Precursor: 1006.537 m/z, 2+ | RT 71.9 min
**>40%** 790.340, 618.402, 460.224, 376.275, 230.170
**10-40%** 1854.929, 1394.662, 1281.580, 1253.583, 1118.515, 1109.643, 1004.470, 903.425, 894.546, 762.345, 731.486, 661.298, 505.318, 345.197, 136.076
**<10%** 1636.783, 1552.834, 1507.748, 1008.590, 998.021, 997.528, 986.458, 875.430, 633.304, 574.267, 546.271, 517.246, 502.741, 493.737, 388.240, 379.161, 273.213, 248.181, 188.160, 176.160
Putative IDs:
1) [TMT6plex]-DDGGSEITNYILEK[TMT6plex] (confident)
Molecular formula: C82[13C]8H144N18[15N]2O31; Calculated monoisotopic mass: 2011.0515 Da; Bond coverage: 13 of 13; Precursor neutral mass: 2011.059 Da
What each peak is:
ion	m/z
Imm-Y	136.076
whole tag	230.170
b1	345.197
y1	376.275
TNY internal	379.161
b2	460.224
y2	505.318
b3	517.246
a4	546.271
b4	574.267
y3	618.402
a5	633.304
b5	661.298
y4	731.486
a6	762.345
b6	790.340
a7	875.430
y5	894.546
b7	903.425
b8-H2O	986.458
prec-H2O^2	997.528
prec-NH3^2	998.021
b8	1004.470
y6	1008.590
y7	1109.643
b9	1118.515
a10	1253.583
b10	1281.580
b11	1394.662
b12	1507.748
y12	1552.834
b13	1636.783

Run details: Species of origin: Oryctolagus cuniculus. The study tests whether microflow LC-MS/MS can replace nanoflow LC-MS/MS for deep TMT-based proteomics, applied to rabbit left ventricular myocardium from severe daunorubicin-induced cardiomyopathy. Three daunorubicin-treated and three saline control rabbits were TMT-labelled, pooled, and analysed after 1D or 2D (high-pH fractionation) separation. Experimental condition: strain: New Zealand White; material: left ventricular myocardium; tmt channels: daunorubicin-treated and saline control, 3 animals each. Protein cleavage by trypsin. Fragment spectra were generated by HCD and measured on Q Exactive.